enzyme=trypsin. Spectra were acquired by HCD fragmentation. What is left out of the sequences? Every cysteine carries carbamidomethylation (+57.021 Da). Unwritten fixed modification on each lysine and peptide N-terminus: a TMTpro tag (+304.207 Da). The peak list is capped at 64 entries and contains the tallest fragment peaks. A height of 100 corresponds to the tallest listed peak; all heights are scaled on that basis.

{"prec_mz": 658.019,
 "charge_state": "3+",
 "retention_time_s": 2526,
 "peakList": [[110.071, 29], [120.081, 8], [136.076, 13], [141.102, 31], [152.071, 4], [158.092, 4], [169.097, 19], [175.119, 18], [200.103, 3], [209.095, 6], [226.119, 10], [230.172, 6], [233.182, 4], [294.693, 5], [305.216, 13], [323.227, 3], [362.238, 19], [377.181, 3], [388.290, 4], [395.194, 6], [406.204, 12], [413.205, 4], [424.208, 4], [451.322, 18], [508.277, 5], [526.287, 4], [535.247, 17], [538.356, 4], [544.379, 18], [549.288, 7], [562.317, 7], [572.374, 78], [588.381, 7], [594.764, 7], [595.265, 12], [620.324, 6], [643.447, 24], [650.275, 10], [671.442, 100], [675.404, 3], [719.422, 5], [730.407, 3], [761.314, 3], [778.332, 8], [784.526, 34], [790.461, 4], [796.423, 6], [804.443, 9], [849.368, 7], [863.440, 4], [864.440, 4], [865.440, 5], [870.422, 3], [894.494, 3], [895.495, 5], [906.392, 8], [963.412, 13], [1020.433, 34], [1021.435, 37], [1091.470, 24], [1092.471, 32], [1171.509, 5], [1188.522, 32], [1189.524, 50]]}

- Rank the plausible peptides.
  GPLVLPAGGGAQDESGSR [99%]

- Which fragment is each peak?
  b4+ 671.442
b3+ 572.374
y11+ isotope 1021.435
y11+ 1020.433
b5+ 784.526
y13+ 1188.522
y12+ isotope 1092.471
int(PA-CO) 141.102
y12+ 1091.470
a4+ 643.447
b1+ 362.238
int(PA) 169.097
a3+ 544.379
y1+ 175.119
y5+ 535.247
y10+ 963.412
tag ion 305.216
y4+ 406.204
y6+ 650.275
int(PAG) 226.119
y7+ 778.332
y9+ 906.392
y13++ 594.764
y8+ 849.368
y1-NH3+ 158.092
int(AQ) 200.103

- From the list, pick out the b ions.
  b1, b3, b4 and b5.

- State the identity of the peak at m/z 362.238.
  The signal at m/z 362.238 is annotated b1+: the first residue (G), charge 1+.